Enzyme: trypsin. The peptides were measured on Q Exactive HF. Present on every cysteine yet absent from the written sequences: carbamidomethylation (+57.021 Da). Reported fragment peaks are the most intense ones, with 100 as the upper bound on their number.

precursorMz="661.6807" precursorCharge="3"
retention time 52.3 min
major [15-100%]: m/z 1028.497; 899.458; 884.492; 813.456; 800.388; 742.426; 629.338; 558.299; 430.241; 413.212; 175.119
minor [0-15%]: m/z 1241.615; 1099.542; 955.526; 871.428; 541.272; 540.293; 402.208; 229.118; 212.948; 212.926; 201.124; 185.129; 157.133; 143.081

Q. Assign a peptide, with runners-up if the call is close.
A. ASSRPTAEVEAAALAQPSAR
Confidence in the match: almost certain, 99%
Competing matches: none found

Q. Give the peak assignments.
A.
| m/z | ion |
|---|---|
| 629.338 | y6 |
| 430.241 | y4 |
| 800.388 | b8 |
| 813.456 | y8 |
| 742.426 | y7 |
| 558.299 | y5 |
| 413.212 | y4-NH3 |
| 1028.497 | b10 |
| 175.119 | y1 |
| 884.492 | y9 |
| 899.458 | b9 |
| 1099.542 | b11 |
| 229.118 | EV internal |
| 541.272 | y5-NH3 |
| 185.129 | AL internal |
| 955.526 | y10 |
| 157.133 | AL-CO internal |
| 201.124 | EV-CO internal |
| 1241.615 | b13 |
| 540.293 | y5-H2O |
| 402.208 | b4 |
| 143.081 | AA internal |